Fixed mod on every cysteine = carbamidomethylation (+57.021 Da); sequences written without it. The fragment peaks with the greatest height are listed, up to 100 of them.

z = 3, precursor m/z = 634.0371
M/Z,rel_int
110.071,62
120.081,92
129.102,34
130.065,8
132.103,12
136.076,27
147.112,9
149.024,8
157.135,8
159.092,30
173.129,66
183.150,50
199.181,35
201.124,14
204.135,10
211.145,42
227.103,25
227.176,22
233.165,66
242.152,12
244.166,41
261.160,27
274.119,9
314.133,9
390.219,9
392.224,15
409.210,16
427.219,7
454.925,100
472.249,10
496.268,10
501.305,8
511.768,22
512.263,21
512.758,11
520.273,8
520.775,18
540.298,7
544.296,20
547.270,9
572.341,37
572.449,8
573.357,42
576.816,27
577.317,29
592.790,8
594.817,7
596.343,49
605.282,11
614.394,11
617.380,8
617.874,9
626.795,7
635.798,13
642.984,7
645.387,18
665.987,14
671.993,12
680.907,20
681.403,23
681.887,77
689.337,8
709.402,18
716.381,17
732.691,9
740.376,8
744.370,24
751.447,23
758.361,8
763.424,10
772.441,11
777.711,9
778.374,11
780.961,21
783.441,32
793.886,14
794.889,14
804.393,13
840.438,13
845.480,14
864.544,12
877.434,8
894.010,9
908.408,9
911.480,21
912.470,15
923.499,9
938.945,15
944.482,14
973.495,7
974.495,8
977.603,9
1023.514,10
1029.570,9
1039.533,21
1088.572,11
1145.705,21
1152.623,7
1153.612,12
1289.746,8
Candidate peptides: {"LPESLAGSPALLHLGSLPK": "high, 99%"}
PTMs: none; Formula: C87H146N22O25; Matched intensity: 30%; Backbone bonds with an ion: 15 of 18; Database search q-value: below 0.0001; Residues the ladder does not order: G7-S8, P9-A10, G15-S16
Marked peaks:
110.07: imm. H
129.10: y1-H2O
147.11: y1
183.15: a2
211.15: b2
242.15: y5-H2O++
244.17: y2
314.13: int(PES)
409.21: b4-H2O
427.22: b4
501.31: y5
540.30: b5
573.36: y11++
596.34: y18+++
614.39: y6
645.39: y13++
680.91: y14++
751.45: y7
763.42: b16-H2O++
772.44: b16++
780.96: y16++
845.48: y17++
864.54: y8
894.01: y18++
923.50: b10
977.60: y9
1145.71: y11
1289.75: y13

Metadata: The sample was obtained from Mus musculus. Sample details: material: primary myoblasts; genotype: floxed control (Tnf flox); time: 2 days differentiation; extract: nuclear protein fraction. enzyme=trypsin. Which instrument and fragmentation? Orbitrap Exploris 480 and HCD.